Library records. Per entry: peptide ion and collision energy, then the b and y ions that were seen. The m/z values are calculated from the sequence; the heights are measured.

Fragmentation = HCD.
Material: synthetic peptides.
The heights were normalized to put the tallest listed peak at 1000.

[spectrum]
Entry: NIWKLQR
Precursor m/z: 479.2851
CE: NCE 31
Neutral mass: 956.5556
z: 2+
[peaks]
175.12/114 [y1]
228.13/163 [b2]
272.68/9 [y4^2]
303.18/61 [y2]
365.72/204 [y5^2]
414.21/39 [b3]
416.26/248 [y3]
422.26/78 [y6^2]
544.36/365 [y4]
655.39/12 [b5]
730.44/1000 [y5]

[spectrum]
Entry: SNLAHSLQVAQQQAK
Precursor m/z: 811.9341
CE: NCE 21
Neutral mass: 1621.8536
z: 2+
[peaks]
147.11/129 [y1]
218.15/180 [y2]
315.17/394 [b3]
346.21/202 [y3]
386.20/267 [b4]
474.27/189 [y4]
523.26/696 [b5]
602.33/371 [y5]
610.29/411 [b6]
619.34/758 [y11^2]
654.85/571 [y12^2]
673.36/699 [y6]
703.36/127 [b13^2]
711.40/317 [y13^2]
723.38/272 [b7]
738.88/301 [b14^2]
851.44/281 [b8]
900.49/383 [y8]
950.51/527 [b9]
1013.57/344 [y9]
1021.54/204 [b10]
1100.61/1000 [y10]
1149.60/230 [b11]
1237.66/618 [y11]
1308.70/168 [y12]

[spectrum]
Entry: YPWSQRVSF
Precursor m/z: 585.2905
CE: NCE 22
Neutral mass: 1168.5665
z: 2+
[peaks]
166.09/80 [y1]
253.12/90 [y2]
261.12/177 [b2]
447.20/128 [b3]
455.23/197 [y7^2]
459.24/49 [b7^2]
502.75/162 [b8^2]
503.76/1000 [y8^2]
534.23/42 [b4]
636.35/70 [y5]
723.38/239 [y6]
909.46/452 [y7]
917.46/54 [b7]
1006.51/90 [y8]

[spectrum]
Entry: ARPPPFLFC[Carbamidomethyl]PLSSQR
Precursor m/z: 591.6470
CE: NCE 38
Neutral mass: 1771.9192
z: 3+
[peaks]
175.12/227 [y1]
211.63/49 [b4^2]
228.15/70 [b2]
260.16/33 [b5^2]
303.18/22 [y2]
325.20/31 [b3]
333.69/13 [b6^2]
344.19/90 [y6^2]
390.21/61 [y3]
424.21/27 [y7^2]
463.77/32 [b8^2]
477.24/238 [y4]
543.78/21 [b9^2]
554.28/10 [y9^2]
590.33/157 [y5]
666.37/395 [b6]
687.38/1000 [y6]
692.37/60 [b12^2]
724.87/11 [y12^2]
779.46/353 [b7]
847.41/202 [y7]
926.52/124 [b8]
994.48/113 [y8]
1086.56/22 [b9]
1107.56/22 [y9]

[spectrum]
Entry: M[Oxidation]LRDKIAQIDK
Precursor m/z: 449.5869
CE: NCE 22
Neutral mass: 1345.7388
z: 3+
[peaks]
147.11/367 [y1]
262.14/130 [y2]
287.66/61 [y5^2]
330.68/242 [b5^2]
344.21/273 [y6^2]
375.22/98 [y3]
387.22/529 [b6^2]
408.25/131 [y7^2]
422.74/139 [b7^2]
486.77/79 [b8^2]
503.28/200 [y4]
532.25/84 [b4]
543.31/90 [b9^2]
543.82/89 [y9^2]
574.32/844 [y5]
600.36/45 [y10^2]
600.82/1000 [b10^2]
660.35/388 [b5]
687.40/164 [y6]
773.43/29 [b6]

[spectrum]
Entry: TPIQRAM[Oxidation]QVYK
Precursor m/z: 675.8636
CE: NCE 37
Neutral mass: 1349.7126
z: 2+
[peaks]
147.11/814 [y1]
199.11/226 [b2]
310.18/1000 [y2]
312.19/100 [b3]
334.20/29 [b6^2]
407.72/157 [b7^2]
409.24/93 [y3]
440.25/129 [b4]
471.74/353 [b8^2]
520.27/86 [y8^2]
521.28/73 [b9^2]
537.30/46 [y4]
576.81/26 [y9^2]
596.35/103 [b5]
602.81/88 [b10^2]
625.34/77 [y10^2]
667.39/98 [b6]
814.42/187 [b7]
911.48/40 [y7]
942.48/251 [b8]
1039.54/95 [y8]
1041.55/182 [b9]
1152.62/65 [y9]
1204.61/60 [b10]

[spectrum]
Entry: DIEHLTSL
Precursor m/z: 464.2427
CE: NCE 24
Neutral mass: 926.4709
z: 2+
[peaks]
110.07/13 [Imm-H]
132.10/823 [y1]
219.13/1000 [y2]
229.12/306 [b2]
320.18/55 [y3]
355.18/57 [b6^2]
398.70/40 [b7^2]
495.22/133 [b4]
570.32/57 [y5]
608.30/299 [b5]
699.37/582 [y6]
709.35/875 [b6]
796.38/611 [b7]